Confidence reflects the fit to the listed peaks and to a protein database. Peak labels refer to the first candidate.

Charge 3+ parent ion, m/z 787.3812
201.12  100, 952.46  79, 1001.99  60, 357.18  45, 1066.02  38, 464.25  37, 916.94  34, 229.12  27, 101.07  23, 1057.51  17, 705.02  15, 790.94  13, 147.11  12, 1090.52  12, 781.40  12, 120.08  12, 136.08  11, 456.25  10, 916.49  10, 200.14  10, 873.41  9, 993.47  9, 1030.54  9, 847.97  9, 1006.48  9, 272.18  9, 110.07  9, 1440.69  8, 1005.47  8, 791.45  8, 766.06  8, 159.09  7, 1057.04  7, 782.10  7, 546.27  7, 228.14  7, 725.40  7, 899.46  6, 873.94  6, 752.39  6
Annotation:
y1: 147.11
y4: 464.25
y15^2: 916.94
y16^2: 952.46
y17^2: 1001.99
y18^2: 1066.02
b2: 229.12
b3: 357.18
b4: 456.25
y18-17^2: 1057.51
a2: 201.12
int QV-28: 200.14
int QV: 228.14
Q immonium: 101.07
H immonium: 110.07
F immonium: 120.08
Y immonium: 136.08
Best match: DIQVASNEILRDPC[Carbamidomethyl]FHPGYK selected as M+1, 0.90
Modifications: carbamidomethylation on C14; Formula: C104H159N29O32S; Intensity explained: 72%; Cleavages seen: 6 of 19; From protein: Ectonucleoside triphosphate diphosphohydrolase 1 (ENTPD1, P49961); Location: 269-288; Species: Homo sapiens; Order taken from the database: D1-I2, S6-H16, P17-Y19

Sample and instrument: Species of origin: Homo sapiens. Digest: trypsin. Spectra were acquired by HCD fragmentation.